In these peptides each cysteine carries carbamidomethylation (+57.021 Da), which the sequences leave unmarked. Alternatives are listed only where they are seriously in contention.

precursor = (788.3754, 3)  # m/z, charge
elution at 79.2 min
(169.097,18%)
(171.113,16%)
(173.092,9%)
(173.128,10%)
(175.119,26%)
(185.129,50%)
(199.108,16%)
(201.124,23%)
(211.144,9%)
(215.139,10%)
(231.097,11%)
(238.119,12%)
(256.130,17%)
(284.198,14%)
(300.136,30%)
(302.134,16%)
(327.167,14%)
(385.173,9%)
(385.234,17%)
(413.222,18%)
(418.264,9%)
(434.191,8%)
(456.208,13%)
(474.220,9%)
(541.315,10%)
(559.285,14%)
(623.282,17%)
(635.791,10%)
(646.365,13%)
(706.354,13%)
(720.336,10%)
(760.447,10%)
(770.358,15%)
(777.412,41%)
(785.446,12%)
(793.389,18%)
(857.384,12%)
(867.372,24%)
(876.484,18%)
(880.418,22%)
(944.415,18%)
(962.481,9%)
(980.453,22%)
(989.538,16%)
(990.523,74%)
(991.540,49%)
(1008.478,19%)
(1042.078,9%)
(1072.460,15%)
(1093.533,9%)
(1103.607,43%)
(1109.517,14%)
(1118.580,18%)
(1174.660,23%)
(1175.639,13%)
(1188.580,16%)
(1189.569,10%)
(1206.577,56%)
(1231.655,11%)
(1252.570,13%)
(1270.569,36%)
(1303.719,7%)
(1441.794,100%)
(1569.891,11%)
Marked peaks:
m/z 175.12: y(1)+ +R
m/z 623.28: y(5)+
m/z 770.36: y(6)+ +F
m/z 857.38: y(7)+ +S
m/z 944.42: y(8)+ +S
m/z 1072.46: y(10)+ +GA
m/z 1270.57: y(12)+ +PT
m/z 635.79: y(12)++
m/z 185.13: b(2)+ +LA
m/z 720.34: b(6)+
m/z 867.37: b(7)+ +M(+15.99)
m/z 980.45: b(8)+ +I
m/z 1093.53: b(9)+ +L
m/z 559.29: y(5)-CH4SO+
m/z 706.35: y(6)-CH4SO+
m/z 793.39: y(7)-CH4SO+
m/z 880.42: y(8)-CH4SO+
m/z 1008.48: y(10)-CH4SO+
m/z 1109.52: y(11)-CH4SO+
m/z 1206.58: y(12)-CH4SO+
m/z 1252.57: y(12)-H2O+
m/z 238.12: int(PTG-H2O)
m/z 256.13: int(PTG)
m/z 302.13: int(TEA)
m/z 327.17: int(PTGA)
Call: LAMQEFM(+15.99)ILPTGASSFTEAM(+15.99)R - 98%
Mods: oxidation on M7 and oxidation on M20
Mass error: +1.5 ppm
Explained intensity: 39%
Source protein: Enolase (DPMN_159151, A0A9D4IQG2)
Measured neutral mass: 2362.104 Da
Residues whose order the peaks leave open: L1-A2, M3-F6, P10-T11, G12-A13, T17-M20

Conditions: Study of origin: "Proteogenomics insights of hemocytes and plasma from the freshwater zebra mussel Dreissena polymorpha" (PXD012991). Sample source (organism): Dreissena polymorpha. Enzymatic digestion was performed using trypsin. Instrument | Q Exactive.